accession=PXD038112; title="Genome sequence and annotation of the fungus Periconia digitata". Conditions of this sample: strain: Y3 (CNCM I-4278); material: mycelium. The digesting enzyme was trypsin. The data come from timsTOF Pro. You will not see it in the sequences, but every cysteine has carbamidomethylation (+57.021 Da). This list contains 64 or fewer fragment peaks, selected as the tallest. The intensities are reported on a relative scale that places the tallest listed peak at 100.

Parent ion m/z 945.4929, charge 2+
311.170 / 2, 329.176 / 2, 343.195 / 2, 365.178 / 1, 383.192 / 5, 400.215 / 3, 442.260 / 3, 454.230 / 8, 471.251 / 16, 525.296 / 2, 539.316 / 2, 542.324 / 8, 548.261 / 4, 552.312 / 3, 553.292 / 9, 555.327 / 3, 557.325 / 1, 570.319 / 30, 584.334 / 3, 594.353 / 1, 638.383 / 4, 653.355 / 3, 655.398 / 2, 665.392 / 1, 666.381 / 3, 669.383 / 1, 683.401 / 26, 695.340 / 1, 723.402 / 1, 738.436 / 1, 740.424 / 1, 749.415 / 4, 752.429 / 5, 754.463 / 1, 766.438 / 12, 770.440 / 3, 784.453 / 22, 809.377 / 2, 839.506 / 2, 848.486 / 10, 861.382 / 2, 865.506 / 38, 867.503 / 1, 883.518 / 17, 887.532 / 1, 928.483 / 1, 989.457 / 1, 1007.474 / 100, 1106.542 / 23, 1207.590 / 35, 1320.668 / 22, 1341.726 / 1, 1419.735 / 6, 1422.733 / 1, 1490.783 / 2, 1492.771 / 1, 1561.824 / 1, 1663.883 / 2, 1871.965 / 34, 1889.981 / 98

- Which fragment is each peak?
    548.261 y5
  695.340 y6
  809.377 y7
  1007.474 y9
  1106.542 y10
  1207.590 y11
  1320.668 y12
  1419.735 y13
  1490.783 y14
  1561.824 y15
  329.176 b3
  400.215 b4
  471.251 b5
  570.319 b6
  683.401 b7
  784.453 b8
  883.518 b9
  989.457 y9-18
  311.170 b3-18
  383.192 b4-17
  454.230 b5-17
  552.312 b6-18
  553.292 b6-17
  665.392 b7-18
  666.381 b7-17
  766.438 b8-18
  865.506 b9-18
  542.324 a6
  1889.981 prec
  343.195 int VTAA

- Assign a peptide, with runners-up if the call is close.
  #1 QVTAAVITVPTNFSDAQK, 99%

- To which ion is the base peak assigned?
  The m/z 1007.474 peak is y9, meaning the last 9 residues (PTNFSDAQK), charge 1+.

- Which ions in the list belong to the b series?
  b3, b4, b5, b6, b7, b8 and b9.

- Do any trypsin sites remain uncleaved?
  No, none.

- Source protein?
  Uncharacterized protein (PDIGIT_LOCUS10910, A0A9W4UKS9), residues 145 to 162.